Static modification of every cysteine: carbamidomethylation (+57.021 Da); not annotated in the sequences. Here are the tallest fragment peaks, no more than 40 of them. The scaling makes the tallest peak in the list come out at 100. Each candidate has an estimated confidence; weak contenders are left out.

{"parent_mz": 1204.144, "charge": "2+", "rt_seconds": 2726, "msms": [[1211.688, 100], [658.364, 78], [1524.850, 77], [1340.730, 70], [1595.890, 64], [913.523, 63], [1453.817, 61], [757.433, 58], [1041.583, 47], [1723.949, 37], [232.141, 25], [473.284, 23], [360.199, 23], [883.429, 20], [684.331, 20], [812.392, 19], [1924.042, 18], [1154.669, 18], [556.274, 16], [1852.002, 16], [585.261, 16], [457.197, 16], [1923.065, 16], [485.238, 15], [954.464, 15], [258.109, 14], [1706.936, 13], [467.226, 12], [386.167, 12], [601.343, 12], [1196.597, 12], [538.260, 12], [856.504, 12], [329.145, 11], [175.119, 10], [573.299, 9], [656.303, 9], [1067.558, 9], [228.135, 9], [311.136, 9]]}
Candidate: VGAAGEAQQAALEGLQGVVGQLQGR
Posterior probability: 0.99
Matched intensity: 92% | Cleavages seen: 20 of 24 | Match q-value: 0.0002 | Neutral mass: 2406.273 Da
Peak assignments:
  1211.688 y12
  658.364 y6
  1524.850 y15
  1340.730 y13
  1595.890 y16
  913.523 y9
  1453.817 y14
  757.433 y7
  1041.583 y10
  1723.949 y17
  232.141 y2
  473.284 y4
  360.199 y3
  883.429 b10
  684.331 b8
  812.392 b9
  1154.669 y11
  556.274 b7
  1852.002 y18
  485.238 b6
  954.464 b11
  258.109 internal AGE
  1706.936 y17-NH3
  467.226 b6-H2O
  386.167 internal GEAQ
  601.343 y5
  1196.597 b13
  538.260 b7-H2O
  856.504 y8
  329.145 internal EAQ
  175.119 y1
  1067.558 b12
  228.135 b3
  311.136 internal EAQ-H2O

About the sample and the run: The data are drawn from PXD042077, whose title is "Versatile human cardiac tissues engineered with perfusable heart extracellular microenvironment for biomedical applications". The sample under study is from Sus scrofa domesticus. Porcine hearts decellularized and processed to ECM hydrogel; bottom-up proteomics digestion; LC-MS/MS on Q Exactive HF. The sample: material: decellularized heart extracellular matrix hydrogel. The peptides result from digestion with trypsin. Which instrument and fragmentation? Q Exactive HF and HCD.